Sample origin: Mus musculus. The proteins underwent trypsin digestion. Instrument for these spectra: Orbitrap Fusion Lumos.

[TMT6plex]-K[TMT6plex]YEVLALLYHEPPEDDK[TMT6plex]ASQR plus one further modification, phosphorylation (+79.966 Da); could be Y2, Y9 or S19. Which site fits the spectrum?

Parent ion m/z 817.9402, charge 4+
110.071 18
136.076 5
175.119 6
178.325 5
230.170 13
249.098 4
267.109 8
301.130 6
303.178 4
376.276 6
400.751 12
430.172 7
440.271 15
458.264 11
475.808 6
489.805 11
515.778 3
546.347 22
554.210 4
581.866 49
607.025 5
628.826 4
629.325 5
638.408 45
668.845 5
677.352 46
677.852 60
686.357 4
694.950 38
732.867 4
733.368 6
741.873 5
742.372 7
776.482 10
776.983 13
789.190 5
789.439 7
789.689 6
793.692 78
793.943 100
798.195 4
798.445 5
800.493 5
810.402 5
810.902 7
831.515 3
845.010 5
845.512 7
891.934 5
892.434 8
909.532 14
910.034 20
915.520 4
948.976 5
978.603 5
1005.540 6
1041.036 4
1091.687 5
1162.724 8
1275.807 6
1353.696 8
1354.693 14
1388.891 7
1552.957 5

The modification is assigned to S19: [TMT6plex]-K[TMT6plex]YEVLALLYHEPPEDDK[TMT6plex]AS[Phospho]QR. Localization to S19 is in line with b9++ at 776.482, b10++ at 845.010 and b11++ at 909.532; localization to Y9 is not. A fit to b6++ at 581.866, b7++ at 638.408 and b8++ at 694.950 is obtained with S19 and not with Y2.

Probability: 0.99
Ions assigned: 110.071 (Imm-H) | 136.076 (Imm-Y) | 175.119 (y1+) | 230.170 (intact tag) | 249.098 (int. HE-H2O) | 267.109 (int. HE) | 301.130 (int. YH) | 303.178 (y2+) | 400.751 (y5-H3PO4++) | 430.172 (int. YHE) | 440.271 (b3++) | 458.264 (y6-H3PO4++) | 489.805 (b4++) | 515.778 (y7-H3PO4++) | 546.347 (b5++) | 554.210 (int. PPEDD) | 581.866 (b6++) | 628.826 (y9-H3PO4++) | 629.325 (y9-H3PO4++ isotope) | 638.408 (b7++) | 677.352 (y10-H3PO4++) | 677.852 (y10-H3PO4++ isotope) | 694.950 (b8++) | 741.873 (y11-H3PO4++) | 742.372 (y11-H3PO4++ isotope) | 776.482 (b9++) | 776.983 (b9++ isotope) | 800.493 (y5-H3PO4+) | 810.402 (y12-H3PO4++) | 810.902 (y12-H3PO4++ isotope) | 845.010 (b10++) | 845.512 (b10++ isotope) | 891.934 (y13-H3PO4++) | 892.434 (y13-H3PO4++ isotope) | 909.532 (b11++) | 910.034 (b11++ isotope) | 915.520 (y6-H3PO4+) | 978.603 (b4+) | 1091.687 (b5+) | 1162.724 (b6+) | 1275.807 (b7+) | 1353.696 (y10-H3PO4+) | 1388.891 (b8+)